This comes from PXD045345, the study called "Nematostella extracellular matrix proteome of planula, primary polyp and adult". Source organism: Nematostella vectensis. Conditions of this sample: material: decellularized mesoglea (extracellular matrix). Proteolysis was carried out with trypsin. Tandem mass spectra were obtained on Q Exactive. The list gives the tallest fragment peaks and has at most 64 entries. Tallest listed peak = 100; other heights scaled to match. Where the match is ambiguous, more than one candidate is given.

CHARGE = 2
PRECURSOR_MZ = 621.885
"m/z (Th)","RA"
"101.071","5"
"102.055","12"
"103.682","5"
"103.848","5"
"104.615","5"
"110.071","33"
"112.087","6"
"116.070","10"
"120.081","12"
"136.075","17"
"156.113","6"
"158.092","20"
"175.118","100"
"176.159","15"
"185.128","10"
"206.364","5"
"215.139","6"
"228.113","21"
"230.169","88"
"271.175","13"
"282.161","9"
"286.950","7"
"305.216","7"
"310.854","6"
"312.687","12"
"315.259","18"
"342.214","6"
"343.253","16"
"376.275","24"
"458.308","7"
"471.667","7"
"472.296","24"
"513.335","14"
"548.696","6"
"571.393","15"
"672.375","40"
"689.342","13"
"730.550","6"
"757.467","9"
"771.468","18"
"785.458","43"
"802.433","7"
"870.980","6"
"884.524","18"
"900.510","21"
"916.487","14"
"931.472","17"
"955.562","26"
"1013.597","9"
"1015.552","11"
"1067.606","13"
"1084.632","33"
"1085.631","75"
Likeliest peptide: [TMT6plex]-LEAELVALR
Reliability: confident, 99%
PTMs: a TMT 6/10/11-plex tag on the N-terminus | Bond coverage: 7 of 8 | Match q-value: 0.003 | Taxon: Nematostella vectensis | Measured neutral mass: 1241.755 Da | Order not fixed by the main ion series: A3-E4
Matched peaks:
  102.055 immonium E
  112.087 immonium R-NH3
  158.092 y1-NH3
  175.118 y1
  185.128 int AL
  230.169 cleaved tag
  271.175 y2-NH3
  315.259 a1
  342.214 y3-NH3
  343.253 b1
  458.308 y4
  472.296 b2
  571.393 y5
  672.375 b4
  757.467 a5
  771.468 y7
  785.458 b5
  884.524 b6
  900.510 y8
  955.562 b7